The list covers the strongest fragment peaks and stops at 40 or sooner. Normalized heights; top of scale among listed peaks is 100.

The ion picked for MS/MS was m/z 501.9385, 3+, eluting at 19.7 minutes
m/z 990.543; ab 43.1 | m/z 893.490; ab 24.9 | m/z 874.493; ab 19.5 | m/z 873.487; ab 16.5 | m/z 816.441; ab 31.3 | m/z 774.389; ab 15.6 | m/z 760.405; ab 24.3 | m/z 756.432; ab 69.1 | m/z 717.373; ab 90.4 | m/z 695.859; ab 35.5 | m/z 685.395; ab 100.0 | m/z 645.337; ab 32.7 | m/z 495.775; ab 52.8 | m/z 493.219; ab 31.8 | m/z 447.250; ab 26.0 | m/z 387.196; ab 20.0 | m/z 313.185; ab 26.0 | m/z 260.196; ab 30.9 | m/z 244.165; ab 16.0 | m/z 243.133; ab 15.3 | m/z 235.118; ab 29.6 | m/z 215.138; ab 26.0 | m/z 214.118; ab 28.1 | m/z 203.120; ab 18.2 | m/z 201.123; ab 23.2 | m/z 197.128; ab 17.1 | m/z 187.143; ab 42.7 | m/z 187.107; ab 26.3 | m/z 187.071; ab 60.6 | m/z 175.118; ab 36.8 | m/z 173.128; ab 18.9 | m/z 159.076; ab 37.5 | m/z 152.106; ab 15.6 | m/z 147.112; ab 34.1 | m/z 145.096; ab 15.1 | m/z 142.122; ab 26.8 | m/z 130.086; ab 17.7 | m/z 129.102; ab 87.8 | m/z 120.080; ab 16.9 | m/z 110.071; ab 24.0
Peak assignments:
175.12: y1 +R
685.40: y6
756.43: y7 +A
893.49: y8 +H
447.25: y8(2+)
990.54: y9 +P
495.78: y9(2+)
645.34: y12(2+) +ANN
695.86: y13(2+) +T
215.14: b2 +LT
197.13: b2-H2O
187.14: a2
235.12: PH internal
110.07: immonium H
Suggested sequence: LTANNPHAPSNIVR
Certainty: near certain
Modifications: none | Calculated mass: 1502.7954 Da | Precursor error: -1.1 ppm | Share of listed intensity explained: 42% | Bonds covered: 7 of 13 | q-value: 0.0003 | Specificity: one end was not made by the enzyme | Residues the ladder does not order: A3-N5, P9-V13

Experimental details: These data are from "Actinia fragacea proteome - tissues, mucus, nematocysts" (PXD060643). Species of origin: Actinia fragacea. Sample conditions: extract: SDT buffer protein extract, trypsin digest. Proteolysis was carried out with trypsin. Tandem mass spectra were obtained on Q Exactive HF by means of HCD fragmentation.